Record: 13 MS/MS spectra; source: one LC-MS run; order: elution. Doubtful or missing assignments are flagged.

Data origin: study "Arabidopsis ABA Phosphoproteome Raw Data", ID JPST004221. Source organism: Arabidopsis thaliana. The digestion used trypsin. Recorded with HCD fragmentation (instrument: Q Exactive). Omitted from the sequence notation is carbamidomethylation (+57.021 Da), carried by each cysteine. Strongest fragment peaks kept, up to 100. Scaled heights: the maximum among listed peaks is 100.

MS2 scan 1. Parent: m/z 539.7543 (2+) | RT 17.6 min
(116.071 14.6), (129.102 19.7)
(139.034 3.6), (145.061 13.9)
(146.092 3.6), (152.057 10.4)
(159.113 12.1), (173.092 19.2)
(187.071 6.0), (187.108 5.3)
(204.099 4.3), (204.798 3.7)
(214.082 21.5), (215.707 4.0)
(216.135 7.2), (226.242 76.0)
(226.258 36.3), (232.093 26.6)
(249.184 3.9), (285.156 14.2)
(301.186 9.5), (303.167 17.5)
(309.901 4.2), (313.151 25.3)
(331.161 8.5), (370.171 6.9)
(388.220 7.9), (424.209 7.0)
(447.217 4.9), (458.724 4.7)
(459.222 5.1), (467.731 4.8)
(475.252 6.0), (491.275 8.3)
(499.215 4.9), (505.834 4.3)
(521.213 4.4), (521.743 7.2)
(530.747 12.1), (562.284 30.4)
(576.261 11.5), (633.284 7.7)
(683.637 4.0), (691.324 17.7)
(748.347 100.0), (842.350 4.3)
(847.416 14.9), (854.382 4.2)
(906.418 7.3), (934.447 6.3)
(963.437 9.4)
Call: no confident match

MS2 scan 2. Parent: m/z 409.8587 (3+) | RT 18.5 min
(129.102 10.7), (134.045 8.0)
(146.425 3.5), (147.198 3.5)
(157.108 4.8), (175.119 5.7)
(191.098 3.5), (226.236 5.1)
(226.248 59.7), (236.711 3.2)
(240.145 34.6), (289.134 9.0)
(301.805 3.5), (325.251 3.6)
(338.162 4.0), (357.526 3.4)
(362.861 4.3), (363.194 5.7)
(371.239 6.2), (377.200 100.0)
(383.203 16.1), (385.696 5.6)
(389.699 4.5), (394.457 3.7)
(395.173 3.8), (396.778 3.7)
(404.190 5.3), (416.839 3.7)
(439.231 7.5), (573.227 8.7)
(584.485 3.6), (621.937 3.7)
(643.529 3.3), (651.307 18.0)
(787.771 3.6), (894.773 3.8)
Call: RRPS(+79.97)PDYTR
Posterior probability: 35%
Fragment ions:
157.11: b2^2+
175.12: y1
240.15: b4-H3PO4^2+
289.13: b4^2+
377.20: p-H3PO4^3+
395.17: b6^2+
439.23: y3
651.31: y5

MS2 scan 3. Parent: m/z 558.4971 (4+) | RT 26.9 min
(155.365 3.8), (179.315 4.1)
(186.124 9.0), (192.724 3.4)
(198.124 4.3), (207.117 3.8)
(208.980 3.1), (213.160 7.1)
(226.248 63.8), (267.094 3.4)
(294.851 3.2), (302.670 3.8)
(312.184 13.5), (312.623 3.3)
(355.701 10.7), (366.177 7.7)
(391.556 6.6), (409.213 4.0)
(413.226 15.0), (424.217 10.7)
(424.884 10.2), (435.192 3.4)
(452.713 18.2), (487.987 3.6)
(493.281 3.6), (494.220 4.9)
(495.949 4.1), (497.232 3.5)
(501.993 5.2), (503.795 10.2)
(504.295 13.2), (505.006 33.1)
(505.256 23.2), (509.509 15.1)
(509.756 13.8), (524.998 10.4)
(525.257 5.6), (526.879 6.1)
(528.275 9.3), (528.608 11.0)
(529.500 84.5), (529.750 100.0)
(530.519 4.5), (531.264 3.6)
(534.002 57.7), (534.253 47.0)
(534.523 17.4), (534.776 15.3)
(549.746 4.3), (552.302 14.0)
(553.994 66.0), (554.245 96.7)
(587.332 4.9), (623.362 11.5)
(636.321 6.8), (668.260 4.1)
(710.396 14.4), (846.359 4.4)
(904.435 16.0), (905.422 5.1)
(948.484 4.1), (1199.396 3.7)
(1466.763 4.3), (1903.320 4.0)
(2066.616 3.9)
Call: unknown

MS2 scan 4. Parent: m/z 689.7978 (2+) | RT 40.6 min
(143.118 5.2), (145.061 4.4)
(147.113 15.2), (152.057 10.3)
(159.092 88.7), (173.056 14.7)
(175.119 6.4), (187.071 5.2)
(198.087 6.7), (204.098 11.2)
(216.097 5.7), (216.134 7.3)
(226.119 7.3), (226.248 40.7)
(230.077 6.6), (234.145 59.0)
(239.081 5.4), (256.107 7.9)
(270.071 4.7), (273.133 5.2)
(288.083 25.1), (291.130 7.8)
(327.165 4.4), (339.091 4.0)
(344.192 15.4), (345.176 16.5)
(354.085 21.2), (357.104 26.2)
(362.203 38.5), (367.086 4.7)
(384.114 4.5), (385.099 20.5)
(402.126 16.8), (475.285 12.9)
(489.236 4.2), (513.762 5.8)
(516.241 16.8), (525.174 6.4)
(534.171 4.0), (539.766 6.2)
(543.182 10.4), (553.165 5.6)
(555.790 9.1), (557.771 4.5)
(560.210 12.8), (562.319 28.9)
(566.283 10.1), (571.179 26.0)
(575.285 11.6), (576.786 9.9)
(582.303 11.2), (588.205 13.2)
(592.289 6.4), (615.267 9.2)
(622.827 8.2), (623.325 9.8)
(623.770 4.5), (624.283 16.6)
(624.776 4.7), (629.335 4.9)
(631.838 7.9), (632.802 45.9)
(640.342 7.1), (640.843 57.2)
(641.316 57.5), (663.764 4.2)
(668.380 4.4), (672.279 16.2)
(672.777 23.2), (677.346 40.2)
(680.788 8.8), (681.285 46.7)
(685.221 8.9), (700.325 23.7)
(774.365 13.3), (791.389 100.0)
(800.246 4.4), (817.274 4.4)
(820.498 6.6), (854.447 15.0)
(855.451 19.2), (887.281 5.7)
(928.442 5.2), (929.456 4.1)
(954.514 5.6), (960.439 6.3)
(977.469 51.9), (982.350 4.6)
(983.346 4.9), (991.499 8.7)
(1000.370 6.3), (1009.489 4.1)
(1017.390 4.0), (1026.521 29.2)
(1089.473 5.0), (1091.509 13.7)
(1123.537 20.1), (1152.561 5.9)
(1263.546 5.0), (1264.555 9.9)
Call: KSY(+79.97)VNDETQSK
Posterior probability: 45%
Other candidates: KS(+79.97)YVNDETQSK, 20%
Fragment ions, assuming the first:
147.11: y1
216.13: b2
234.15: y2
344.19: y3-H2O
345.18: y3-NH3
362.20: y3
592.29: y5
672.28: b5
680.79: p-H2O^2+
681.29: p-NH3^2+
1000.37: b8-NH3
1017.39: b8

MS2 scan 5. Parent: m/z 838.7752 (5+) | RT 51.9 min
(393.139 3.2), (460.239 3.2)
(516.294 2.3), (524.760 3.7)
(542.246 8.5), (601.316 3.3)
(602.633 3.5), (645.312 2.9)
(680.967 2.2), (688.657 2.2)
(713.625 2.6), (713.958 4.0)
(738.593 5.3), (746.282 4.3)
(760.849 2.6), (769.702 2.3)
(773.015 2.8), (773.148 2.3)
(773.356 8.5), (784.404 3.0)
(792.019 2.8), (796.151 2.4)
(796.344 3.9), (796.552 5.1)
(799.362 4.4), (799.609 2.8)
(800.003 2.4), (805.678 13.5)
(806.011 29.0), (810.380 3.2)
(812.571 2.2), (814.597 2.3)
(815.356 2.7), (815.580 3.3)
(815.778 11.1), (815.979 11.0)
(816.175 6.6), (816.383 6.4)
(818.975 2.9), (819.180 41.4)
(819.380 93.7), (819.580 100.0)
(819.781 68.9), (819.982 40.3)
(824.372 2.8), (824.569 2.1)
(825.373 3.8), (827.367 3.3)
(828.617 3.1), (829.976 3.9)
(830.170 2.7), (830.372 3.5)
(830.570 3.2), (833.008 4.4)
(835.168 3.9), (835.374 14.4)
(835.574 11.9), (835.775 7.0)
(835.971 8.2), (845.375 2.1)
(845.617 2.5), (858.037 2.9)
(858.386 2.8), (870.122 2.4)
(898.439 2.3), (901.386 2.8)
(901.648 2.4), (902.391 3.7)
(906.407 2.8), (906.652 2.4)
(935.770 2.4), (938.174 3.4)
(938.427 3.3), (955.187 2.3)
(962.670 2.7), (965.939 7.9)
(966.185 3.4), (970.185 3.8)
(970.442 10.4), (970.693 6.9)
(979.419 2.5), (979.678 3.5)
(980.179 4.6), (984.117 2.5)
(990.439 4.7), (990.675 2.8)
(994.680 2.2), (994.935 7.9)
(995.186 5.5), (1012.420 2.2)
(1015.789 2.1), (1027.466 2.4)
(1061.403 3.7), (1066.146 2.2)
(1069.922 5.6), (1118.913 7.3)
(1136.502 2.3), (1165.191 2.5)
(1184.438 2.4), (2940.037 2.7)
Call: unknown

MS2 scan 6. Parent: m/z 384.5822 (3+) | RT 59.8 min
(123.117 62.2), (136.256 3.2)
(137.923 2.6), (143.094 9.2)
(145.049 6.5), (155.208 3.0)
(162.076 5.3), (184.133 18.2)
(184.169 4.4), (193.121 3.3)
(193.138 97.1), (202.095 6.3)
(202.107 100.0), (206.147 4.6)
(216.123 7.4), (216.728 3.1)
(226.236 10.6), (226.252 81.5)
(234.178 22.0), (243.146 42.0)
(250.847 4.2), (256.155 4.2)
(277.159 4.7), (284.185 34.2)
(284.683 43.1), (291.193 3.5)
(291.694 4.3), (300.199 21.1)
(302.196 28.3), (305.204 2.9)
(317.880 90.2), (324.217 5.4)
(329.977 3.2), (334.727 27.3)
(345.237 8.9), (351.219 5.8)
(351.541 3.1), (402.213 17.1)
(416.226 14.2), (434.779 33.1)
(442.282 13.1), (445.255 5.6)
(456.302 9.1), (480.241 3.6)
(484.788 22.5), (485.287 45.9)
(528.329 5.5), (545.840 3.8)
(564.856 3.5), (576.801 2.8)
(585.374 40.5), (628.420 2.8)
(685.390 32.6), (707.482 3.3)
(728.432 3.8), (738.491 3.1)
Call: no reliable match

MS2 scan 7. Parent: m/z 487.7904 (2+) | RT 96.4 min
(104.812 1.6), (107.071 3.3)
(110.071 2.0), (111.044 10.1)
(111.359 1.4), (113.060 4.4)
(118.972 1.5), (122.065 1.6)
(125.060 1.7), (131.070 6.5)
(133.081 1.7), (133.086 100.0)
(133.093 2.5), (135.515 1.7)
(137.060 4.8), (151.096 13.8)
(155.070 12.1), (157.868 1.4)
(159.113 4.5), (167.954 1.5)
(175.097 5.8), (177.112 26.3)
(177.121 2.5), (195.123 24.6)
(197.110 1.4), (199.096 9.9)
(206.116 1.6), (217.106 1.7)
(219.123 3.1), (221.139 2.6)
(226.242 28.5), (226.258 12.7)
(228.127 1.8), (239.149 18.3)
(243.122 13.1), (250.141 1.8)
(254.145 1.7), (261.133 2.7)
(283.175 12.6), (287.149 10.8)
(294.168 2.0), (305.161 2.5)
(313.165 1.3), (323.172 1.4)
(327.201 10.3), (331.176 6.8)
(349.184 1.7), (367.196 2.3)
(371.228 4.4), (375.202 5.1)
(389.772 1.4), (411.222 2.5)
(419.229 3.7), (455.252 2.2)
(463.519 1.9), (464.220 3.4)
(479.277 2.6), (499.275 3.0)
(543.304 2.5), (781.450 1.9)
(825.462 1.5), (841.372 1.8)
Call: none found

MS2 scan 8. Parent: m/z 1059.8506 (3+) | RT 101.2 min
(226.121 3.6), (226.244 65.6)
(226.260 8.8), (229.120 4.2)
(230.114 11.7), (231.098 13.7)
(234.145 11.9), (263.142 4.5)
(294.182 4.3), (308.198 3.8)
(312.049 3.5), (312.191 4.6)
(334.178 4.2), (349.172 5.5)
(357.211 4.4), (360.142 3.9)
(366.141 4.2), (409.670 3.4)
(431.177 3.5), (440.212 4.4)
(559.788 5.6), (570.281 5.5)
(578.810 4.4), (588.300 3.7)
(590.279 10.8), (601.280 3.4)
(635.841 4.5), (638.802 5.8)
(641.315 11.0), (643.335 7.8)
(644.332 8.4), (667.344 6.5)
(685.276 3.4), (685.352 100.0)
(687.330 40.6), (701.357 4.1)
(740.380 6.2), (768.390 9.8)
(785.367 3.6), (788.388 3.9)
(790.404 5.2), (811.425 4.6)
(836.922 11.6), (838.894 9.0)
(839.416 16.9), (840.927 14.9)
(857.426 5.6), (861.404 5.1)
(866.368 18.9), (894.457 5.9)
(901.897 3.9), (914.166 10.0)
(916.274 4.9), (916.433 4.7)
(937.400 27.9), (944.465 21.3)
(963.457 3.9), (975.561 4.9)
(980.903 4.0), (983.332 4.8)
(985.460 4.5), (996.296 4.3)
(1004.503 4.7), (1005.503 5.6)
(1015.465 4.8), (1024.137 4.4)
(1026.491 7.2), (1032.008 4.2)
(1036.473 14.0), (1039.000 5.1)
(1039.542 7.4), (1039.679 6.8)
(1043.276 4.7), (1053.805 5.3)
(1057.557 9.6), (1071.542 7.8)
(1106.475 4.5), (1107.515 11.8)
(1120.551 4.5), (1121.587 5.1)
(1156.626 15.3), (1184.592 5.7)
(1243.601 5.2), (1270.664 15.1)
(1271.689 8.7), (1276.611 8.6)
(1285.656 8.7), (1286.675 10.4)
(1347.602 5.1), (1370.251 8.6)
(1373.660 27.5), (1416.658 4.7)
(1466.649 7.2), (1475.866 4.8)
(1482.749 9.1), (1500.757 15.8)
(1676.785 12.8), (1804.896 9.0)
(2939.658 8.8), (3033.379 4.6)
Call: ISGVSAEGSGVIVEGSAPITEEAVAT(+79.97)PPAADSK selected as M+1
Posterior probability: 90%
Molecular formula: C132H219N34O54P
Share of listed intensity explained: 45%
Fragment ions:
229.12: internal-VE
231.10: internal-TE
234.15: y2
294.18: internal-PIT-H2O
312.19: internal-PIT
334.18: y7-H2O^2+
349.17: y3
357.21: b4
360.14: internal-TEE
431.18: internal-TEEA
570.28: y6-H2O
588.30: y6
641.32: internal-PITEEA
644.33: b7
667.34: y7-H2O
685.35: y7
701.36: b8
768.39: y8-H3PO4
788.39: b9
838.89: y16^2+
839.42: y9-H3PO4
866.37: y8
937.40: y9
944.47: b11
1036.47: y10
1039.54: b12-H2O
1057.56: b12
1107.52: y11
1156.63: b13
1285.66: b14
1347.60: y13-H2O
1466.65: y14
1482.75: b17-H2O
1500.76: b17
1676.79: y16

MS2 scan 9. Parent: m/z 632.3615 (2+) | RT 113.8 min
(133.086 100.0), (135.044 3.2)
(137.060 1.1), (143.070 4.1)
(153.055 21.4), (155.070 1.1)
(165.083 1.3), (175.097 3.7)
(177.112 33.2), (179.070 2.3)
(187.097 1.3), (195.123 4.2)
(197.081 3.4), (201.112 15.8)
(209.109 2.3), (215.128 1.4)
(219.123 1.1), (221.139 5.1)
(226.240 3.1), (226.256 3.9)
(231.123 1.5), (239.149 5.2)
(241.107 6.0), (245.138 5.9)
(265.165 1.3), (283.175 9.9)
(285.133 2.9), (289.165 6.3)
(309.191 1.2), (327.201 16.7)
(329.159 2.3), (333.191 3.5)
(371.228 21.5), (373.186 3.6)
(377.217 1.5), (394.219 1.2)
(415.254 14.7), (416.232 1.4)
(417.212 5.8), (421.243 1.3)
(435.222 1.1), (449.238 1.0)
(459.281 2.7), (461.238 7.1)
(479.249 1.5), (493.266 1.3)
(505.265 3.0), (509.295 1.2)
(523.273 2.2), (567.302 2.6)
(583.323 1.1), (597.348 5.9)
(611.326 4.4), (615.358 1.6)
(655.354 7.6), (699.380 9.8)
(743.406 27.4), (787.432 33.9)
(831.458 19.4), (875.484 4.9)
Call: none found

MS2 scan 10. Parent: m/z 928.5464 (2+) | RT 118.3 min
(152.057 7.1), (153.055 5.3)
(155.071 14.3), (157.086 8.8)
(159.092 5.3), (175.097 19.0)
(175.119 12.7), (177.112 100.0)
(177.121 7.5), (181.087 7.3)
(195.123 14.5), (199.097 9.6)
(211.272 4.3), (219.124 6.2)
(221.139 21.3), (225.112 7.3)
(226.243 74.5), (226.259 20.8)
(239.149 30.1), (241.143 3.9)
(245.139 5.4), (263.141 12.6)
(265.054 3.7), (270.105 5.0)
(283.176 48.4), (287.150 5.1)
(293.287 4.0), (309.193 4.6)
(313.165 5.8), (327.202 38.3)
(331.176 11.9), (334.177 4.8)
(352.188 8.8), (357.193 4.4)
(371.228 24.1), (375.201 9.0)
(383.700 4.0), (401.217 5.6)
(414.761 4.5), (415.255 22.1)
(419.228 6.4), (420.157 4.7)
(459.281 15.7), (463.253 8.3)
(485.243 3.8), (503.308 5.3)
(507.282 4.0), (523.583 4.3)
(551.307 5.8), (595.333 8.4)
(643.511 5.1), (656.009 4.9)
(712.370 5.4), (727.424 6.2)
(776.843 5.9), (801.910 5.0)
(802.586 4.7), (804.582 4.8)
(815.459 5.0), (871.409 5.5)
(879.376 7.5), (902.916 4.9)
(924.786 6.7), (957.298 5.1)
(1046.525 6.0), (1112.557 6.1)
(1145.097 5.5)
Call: unassigned

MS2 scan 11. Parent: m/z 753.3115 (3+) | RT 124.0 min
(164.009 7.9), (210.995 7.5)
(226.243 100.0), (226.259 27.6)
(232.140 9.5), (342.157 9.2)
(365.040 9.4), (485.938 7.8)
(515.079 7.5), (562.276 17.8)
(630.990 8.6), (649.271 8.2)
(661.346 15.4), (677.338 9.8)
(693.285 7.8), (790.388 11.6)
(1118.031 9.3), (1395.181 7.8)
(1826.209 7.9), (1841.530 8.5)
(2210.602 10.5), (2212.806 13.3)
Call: unknown

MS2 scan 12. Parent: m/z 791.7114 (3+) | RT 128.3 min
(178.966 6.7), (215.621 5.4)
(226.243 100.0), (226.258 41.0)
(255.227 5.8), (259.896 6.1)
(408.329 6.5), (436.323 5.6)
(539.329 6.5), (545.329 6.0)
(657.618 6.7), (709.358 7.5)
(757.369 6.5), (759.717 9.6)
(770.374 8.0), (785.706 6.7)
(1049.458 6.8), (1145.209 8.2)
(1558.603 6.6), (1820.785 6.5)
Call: none found

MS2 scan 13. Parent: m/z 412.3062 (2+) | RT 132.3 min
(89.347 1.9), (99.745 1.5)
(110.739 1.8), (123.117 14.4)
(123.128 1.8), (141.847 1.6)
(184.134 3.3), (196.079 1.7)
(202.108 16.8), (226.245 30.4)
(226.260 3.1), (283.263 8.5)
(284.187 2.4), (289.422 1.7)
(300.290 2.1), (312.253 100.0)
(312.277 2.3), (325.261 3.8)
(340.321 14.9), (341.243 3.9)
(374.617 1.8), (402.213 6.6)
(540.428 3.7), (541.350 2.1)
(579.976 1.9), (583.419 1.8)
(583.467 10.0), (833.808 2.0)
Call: no reliable match